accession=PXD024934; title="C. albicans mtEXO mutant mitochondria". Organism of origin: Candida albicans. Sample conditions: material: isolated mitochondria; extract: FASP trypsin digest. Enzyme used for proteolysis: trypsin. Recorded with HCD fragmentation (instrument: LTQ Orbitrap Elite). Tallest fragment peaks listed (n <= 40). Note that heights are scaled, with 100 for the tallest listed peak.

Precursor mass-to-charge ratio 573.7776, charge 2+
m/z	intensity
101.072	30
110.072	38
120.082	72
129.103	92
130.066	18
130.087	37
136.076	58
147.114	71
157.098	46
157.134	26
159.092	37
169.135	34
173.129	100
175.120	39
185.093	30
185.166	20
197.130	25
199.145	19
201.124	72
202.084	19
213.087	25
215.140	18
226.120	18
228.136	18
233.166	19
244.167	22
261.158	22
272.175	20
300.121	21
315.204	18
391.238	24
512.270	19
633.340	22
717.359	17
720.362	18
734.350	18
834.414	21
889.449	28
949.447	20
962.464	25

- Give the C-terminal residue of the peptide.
  K, lysine.

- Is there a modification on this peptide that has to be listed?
  Nope.

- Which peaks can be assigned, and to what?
  147.114: y_1 +K, 391.238: y_3 +PF, 734.350: y_6 +DNN, 962.464: y_8 +DL, 185.093: b_2 +SP, 300.121: b_3 +D, 129.103: y_1-H2O, 130.087: y_1-NH3, 157.098: a_2, 120.082: F immonium

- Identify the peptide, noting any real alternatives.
  SPDLDNNPFK, probability 0.99